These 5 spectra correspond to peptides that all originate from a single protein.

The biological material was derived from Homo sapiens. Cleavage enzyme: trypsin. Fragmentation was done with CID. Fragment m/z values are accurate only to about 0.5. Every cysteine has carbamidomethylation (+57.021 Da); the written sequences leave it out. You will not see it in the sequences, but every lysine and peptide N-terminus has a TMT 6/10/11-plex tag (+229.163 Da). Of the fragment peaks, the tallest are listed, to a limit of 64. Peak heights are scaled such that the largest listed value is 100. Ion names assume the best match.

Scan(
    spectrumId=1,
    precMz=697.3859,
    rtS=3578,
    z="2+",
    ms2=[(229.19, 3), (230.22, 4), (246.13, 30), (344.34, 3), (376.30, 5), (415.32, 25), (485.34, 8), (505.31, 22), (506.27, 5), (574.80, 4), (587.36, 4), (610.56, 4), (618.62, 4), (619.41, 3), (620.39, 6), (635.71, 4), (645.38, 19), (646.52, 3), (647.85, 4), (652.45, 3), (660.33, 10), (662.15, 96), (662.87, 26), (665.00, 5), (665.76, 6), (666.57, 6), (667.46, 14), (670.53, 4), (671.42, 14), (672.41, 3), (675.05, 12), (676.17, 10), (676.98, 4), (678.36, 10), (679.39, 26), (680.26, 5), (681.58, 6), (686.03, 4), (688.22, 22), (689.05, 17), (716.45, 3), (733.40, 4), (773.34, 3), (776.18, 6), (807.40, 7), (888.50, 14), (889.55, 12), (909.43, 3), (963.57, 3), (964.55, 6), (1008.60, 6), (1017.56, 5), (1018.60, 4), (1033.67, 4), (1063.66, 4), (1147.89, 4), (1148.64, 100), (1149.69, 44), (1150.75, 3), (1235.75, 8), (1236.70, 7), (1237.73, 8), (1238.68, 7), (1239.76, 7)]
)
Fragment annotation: {"246.13": "y2", "587.36": "y5", "716.45": "y6", "1008.60": "y8", "678.36": "b3", "807.40": "b4", "1033.67": "b6", "1148.64": "b7", "660.33": "b3-H2O", "688.22": "precursor-H2O++", "1149.69": "b7 iso1"}
Leading candidate: RYEEILDAR
Reliability: 95%

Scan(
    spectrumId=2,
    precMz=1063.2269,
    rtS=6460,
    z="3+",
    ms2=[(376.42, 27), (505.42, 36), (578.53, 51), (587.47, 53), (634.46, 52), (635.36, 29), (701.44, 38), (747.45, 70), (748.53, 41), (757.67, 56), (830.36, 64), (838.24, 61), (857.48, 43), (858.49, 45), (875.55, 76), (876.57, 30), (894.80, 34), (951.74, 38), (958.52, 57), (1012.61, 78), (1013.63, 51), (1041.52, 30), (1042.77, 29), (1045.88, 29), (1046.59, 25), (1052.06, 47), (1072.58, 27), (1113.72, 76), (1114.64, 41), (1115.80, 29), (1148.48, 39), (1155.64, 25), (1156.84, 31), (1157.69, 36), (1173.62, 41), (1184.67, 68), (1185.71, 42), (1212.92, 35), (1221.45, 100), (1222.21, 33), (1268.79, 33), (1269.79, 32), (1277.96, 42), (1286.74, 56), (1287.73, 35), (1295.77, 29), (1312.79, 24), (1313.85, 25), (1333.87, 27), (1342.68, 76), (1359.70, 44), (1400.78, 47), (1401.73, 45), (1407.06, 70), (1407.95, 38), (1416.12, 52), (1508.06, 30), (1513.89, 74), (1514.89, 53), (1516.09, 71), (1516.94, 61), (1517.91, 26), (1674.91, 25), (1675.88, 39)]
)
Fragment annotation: {"376.42": "y1", "505.42": "y2", "634.46": "y3", "747.45": "y4", "875.55": "y5", "1012.61": "y6", "1113.72": "y7", "1184.67": "y8", "1312.79": "y9", "1674.91": "y12", "838.24": "y12++", "894.80": "y13++", "951.74": "y14++", "1416.12": "y22++", "701.44": "b4", "958.52": "b6", "1072.58": "b7", "1173.62": "b8", "1286.74": "b9", "1400.78": "b10", "1513.89": "b11", "757.67": "b11++", "1221.45": "b19++", "1277.96": "b20++", "1342.68": "b21++", "1295.77": "y9-NH3", "1155.64": "b8-H2O", "635.36": "y3 iso1", "748.53": "y4 iso1", "876.57": "y5 iso1", "1013.63": "y6 iso1", "1114.64": "y7 iso1", "1185.71": "y8 iso1", "1287.73": "b9 iso1", "1313.85": "y9 iso1", "1401.73": "b10 iso1", "1514.89": "b11 iso1"}
Leading candidate: QLTEEQNTLNISFQQATHQLEEK
Reliability: 99%

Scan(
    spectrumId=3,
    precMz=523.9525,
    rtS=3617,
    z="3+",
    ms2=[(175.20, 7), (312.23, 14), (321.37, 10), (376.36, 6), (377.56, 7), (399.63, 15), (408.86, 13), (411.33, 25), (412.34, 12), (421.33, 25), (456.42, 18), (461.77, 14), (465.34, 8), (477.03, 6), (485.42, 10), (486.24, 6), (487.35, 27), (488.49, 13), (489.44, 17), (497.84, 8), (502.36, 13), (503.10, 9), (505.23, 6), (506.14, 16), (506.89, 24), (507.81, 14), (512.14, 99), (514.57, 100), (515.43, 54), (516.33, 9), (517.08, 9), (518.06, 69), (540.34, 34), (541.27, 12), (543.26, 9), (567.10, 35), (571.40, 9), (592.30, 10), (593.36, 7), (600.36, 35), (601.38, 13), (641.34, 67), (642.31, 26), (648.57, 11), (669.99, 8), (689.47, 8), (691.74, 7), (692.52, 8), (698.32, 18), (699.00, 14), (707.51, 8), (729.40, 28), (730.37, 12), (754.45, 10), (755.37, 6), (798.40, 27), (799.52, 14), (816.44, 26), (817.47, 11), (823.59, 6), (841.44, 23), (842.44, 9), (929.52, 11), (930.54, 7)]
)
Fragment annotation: {"175.20": "y1", "312.23": "y2", "411.33": "y3", "540.34": "y4", "641.34": "y5", "321.37": "y5++", "754.45": "y6", "841.44": "y7", "421.33": "y7++", "487.35": "b2", "600.36": "b3", "729.40": "b4", "816.44": "b5", "408.86": "b5++", "929.52": "b6", "465.34": "b6++", "698.32": "b10++", "798.40": "b5-H2O", "456.42": "b6-H2O++", "506.89": "b7-H2O++", "571.40": "b8-H2O++", "689.47": "b10-H2O++", "518.06": "precursor-H2O+++", "541.27": "y4 iso1", "601.38": "b3 iso1", "642.31": "y5 iso1", "730.37": "b4 iso1", "755.37": "y6 iso1", "799.52": "b5-H2O iso1", "817.47": "b5 iso1", "842.44": "y7 iso1", "930.54": "b6 iso1"}
Leading candidate: EQIESLTEVHR
Reliability: 99%

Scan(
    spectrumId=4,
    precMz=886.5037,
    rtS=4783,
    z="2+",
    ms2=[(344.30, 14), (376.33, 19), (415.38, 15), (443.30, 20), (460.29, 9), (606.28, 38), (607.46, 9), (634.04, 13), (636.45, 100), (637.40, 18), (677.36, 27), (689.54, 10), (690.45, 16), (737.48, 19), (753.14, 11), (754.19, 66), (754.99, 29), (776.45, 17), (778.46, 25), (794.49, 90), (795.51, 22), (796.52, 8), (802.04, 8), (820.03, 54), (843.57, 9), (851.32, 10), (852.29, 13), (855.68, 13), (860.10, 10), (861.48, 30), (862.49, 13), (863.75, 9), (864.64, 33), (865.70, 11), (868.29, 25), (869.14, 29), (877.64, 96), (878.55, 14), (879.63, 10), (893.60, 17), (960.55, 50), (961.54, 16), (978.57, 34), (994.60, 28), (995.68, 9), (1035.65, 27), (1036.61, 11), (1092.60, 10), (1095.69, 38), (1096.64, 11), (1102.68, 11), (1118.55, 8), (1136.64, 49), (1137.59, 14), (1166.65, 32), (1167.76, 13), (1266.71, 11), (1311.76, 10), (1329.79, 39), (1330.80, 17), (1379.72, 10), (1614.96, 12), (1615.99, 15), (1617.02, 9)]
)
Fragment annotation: {"376.33": "y1", "636.45": "y3", "737.48": "y4", "794.49": "y5", "893.60": "y6", "994.60": "y7", "1095.69": "y8", "1166.65": "y9", "1329.79": "y10", "344.30": "b1", "443.30": "b2", "606.28": "b3", "677.36": "b4", "778.46": "b5", "978.57": "b7", "1035.65": "b8", "1136.64": "b9", "776.45": "y5-H2O", "1311.76": "y10-H2O", "861.48": "b6-H2O", "960.55": "b7-H2O", "1118.55": "b9-H2O", "1379.72": "b11-NH3", "415.38": "a2", "877.64": "precursor-H2O++", "607.46": "b3 iso1", "637.40": "y3 iso1", "795.51": "y5 iso1", "995.68": "y7 iso1", "1036.61": "b8 iso1", "1096.64": "y8 iso1", "1137.59": "b9 iso1", "1167.76": "y9 iso1", "1330.80": "y10 iso1"}
Leading candidate: NVYATTVGTPYK
Reliability: 99%

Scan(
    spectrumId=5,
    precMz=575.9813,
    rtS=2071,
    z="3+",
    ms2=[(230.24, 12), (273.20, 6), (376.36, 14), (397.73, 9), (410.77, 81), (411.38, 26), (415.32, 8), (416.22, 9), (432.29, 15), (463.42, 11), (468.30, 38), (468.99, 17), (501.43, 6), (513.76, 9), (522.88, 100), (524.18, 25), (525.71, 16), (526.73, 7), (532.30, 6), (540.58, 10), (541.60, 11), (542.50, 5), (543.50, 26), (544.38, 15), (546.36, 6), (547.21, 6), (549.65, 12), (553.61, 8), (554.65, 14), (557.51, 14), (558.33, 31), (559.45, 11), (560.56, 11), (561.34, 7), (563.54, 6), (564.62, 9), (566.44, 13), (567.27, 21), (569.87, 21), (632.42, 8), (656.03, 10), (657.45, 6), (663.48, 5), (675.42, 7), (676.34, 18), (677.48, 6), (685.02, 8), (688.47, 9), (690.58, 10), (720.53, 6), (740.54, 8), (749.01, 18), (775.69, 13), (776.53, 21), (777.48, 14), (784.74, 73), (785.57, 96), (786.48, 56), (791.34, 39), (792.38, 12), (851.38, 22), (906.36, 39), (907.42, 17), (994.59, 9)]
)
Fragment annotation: {"376.36": "y1", "463.42": "y2", "410.77": "y3++", "468.30": "y4++", "525.71": "y5++", "656.03": "y7++", "720.53": "y8++", "416.22": "b2", "676.34": "b4", "791.34": "b5", "906.36": "b6", "632.42": "b7++", "677.48": "b4 iso1", "792.38": "b5 iso1", "907.42": "b6 iso1"}
Leading candidate: GEMEDDKSK
Reliability: 99%

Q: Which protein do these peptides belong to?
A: Golgin subfamily A member 4 (GOLGA4, Q13439).